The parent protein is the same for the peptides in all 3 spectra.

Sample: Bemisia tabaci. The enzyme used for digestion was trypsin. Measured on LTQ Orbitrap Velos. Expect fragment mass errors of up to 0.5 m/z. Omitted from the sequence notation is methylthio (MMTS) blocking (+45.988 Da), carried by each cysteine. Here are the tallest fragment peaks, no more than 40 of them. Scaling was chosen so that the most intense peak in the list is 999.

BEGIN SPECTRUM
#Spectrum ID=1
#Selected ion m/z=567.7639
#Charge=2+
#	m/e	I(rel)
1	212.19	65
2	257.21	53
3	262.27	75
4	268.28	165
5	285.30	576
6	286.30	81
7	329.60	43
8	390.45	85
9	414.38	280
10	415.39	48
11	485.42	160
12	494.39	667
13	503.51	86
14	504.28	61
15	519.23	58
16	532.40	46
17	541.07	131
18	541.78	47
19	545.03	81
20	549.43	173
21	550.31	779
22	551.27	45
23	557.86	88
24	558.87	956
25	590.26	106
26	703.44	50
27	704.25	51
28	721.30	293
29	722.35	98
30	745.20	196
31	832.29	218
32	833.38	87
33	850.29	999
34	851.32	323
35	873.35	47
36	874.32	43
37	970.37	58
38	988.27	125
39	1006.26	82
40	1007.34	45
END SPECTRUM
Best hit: FHEMAEKDK (confidence 0.99)
Fragment matches: a2 257.21 | y2 262.27 | b2 285.30 | y3 390.45 | b3 414.38 | b3+i 415.39 | y8^2 494.39 | y4 519.23 | b4 545.03 | parent-18^2 558.87 | y5 590.26 | y6-18 703.44 | y6-17 704.25 | y6 721.30 | y6+i 722.35 | b6 745.20 | y7-18 832.29 | y7-18+i 833.38 | y7 850.29 | y7+i 851.32 | b7 873.35 | b8 988.27

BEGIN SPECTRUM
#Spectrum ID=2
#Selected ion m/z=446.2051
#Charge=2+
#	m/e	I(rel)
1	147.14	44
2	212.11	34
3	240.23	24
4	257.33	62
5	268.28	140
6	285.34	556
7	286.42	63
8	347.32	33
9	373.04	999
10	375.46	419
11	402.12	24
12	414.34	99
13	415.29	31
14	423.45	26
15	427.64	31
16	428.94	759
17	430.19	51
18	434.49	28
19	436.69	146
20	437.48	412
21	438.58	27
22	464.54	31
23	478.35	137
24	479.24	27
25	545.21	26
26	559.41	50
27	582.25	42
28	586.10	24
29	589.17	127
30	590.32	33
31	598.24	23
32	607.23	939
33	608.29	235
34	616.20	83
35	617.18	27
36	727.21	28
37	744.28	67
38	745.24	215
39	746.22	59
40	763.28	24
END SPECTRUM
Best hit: FHEMAEK (confidence 0.99)
Fragment matches: y1 147.14 | b2 285.34 | y3 347.32 | y6^2 or b6^2 373.04 | b3 414.34 | b3+i 415.29 | parent-18^2 437.48 | y4 478.35 | y4+i 479.24 | b4 545.21 | y5-18 589.17 | b5-18 598.24 | y5 607.23 | y5+i 608.29 | b5 616.20 | b5+i 617.18 | y6 744.28 | b6 745.24 | b6+i 746.22

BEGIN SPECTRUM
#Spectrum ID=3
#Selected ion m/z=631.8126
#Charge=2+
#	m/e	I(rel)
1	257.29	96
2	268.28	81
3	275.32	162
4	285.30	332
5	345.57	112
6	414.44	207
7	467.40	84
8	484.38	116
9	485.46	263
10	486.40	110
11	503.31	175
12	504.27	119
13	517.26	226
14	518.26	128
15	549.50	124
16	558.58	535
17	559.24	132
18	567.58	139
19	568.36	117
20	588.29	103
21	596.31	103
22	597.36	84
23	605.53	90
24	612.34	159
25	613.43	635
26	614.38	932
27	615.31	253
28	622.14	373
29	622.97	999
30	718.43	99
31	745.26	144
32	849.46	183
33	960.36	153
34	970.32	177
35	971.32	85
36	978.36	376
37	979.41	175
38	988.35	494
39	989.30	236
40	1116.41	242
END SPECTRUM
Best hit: FHEMAEKDKK (confidence 0.99)
Fragment matches: a2 or y2-18 257.29 | y2 275.32 | b2 285.30 | a4 517.26 | y9^2 or b9^2 558.58 | parent-18^2 622.97 | y6 718.43 | b6 745.26 | y7 849.46 | y8-18 or a8 960.36 | b8-18 970.32 | y8 978.36 | y8+i 979.41 | b8 988.35 | b8+i 989.30 | b9 1116.41

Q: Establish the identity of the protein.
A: HMG box domain-containing protein (BEMITA_LOCUS14075, A0A9P0ALQ2).

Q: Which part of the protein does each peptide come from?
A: FHEMAEK (210-216), FHEMAEKDK (210-218), FHEMAEKDKK (210-219).

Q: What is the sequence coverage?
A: In residues: 10 of 346, or 3%.